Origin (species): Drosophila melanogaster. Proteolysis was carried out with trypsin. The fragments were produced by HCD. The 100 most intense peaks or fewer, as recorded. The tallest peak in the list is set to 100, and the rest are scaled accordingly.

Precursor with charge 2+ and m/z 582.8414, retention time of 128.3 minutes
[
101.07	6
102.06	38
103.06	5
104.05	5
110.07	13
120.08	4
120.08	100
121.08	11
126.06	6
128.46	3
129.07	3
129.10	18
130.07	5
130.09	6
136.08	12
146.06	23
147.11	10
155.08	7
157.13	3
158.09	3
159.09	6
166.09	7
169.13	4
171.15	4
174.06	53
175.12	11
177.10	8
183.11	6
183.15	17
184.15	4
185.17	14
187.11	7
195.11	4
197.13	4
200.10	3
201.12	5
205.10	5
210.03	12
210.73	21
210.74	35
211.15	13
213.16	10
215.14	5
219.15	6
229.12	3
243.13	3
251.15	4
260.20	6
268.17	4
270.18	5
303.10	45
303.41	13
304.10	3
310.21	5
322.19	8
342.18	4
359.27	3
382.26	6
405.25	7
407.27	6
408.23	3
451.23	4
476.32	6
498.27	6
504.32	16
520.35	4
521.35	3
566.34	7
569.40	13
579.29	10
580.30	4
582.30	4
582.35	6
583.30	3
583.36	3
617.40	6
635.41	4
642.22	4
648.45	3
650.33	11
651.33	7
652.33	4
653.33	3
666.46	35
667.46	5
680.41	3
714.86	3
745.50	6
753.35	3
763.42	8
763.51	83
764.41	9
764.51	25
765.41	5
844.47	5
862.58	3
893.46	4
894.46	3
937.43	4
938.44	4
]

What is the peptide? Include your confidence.
1. [Acetyl]-MEVPPPLVLK | 99%

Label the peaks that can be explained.
763.51  y7
174.06  b1
303.10  b2
102.06  imm(E)
666.46  y6
764.51  y7 M+1
146.06  a1
129.10  y1-H2O
504.32  int PPPLV
569.40  y5
147.11  y1
405.25  int PPPL
382.26  y7(2+)
130.09  y1-NH3
617.40  int PPPLVL
407.27  int PPLV
260.20  y2
667.46  y6 M+1
104.05  imm(M)
310.21  int PLV
520.35  int PPLVL
359.27  y3
862.58  y8
304.10  b2 M+1

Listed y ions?
y1, y2, y3, y5, y6, y7 and y8.

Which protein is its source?
Alanine--glyoxylate aminotransferase (Agxt, Q9W3Z3), residues 1 to 10.

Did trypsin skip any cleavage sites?
None.

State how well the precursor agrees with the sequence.
The computed m/z is 582.8385; the error is therefore +5.0 ppm.